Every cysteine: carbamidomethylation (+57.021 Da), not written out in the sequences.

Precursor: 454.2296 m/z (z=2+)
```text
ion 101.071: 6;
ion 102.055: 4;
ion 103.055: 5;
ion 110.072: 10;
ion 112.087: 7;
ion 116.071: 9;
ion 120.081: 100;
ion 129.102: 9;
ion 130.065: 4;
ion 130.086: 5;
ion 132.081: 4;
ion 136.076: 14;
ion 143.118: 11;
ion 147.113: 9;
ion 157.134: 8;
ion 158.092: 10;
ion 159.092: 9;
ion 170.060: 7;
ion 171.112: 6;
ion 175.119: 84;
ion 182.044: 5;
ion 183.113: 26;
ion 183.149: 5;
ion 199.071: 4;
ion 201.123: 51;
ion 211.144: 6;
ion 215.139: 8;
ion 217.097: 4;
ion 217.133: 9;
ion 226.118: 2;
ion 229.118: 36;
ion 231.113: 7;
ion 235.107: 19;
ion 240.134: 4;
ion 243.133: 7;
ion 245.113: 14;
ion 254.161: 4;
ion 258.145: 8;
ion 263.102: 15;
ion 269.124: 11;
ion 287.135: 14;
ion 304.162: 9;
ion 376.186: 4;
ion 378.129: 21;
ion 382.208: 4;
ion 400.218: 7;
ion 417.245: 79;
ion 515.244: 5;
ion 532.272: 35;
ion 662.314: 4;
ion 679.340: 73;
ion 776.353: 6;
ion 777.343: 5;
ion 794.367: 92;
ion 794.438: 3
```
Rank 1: IDFDLER, 99%
Precursor mass error: -0.1 ppm
Share of listed intensity explained: 75%
Cleavages seen: 6 of 6
From protein: Phosphoribosylformylglycinamidine synthase subunit PurL (purL, Q55041)
Residues: 637-643
Organism: Synechococcus elongatus
Fragment ions: 102.055: imm. E | 112.087: imm. R-NH3 | 120.081: imm. F | 158.092: y(1)-NH3 | 175.119: y(1) | 201.123: a(2) | 215.139: internal LE-CO | 229.118: b(2) | 235.107: internal DF-CO | 243.133: internal LE | 263.102: internal DF | 287.135: y(2)-NH3 | 304.162: y(2) | 376.186: b(3) | 378.129: internal DFD | 400.218: y(3)-NH3 | 417.245: y(3) | 515.244: y(4)-NH3 | 532.272: y(4) | 662.314: y(5)-NH3 | 679.340: y(5) | 776.353: y(6)-H2O | 777.343: y(6)-NH3 | 794.367: y(6)

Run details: The sample originates from Synechococcus elongatus PCC 7942 = FACHB-805. Conditions of this sample: strain: PCC 7942; material: isolated thylakoid membranes; genotype: wild type; medium: BG11; treatment: growth light (40 µmol photons m-2 s-1); time: 14 days. Peptides were generated by digestion with trypsin. Which instrument? Q Exactive.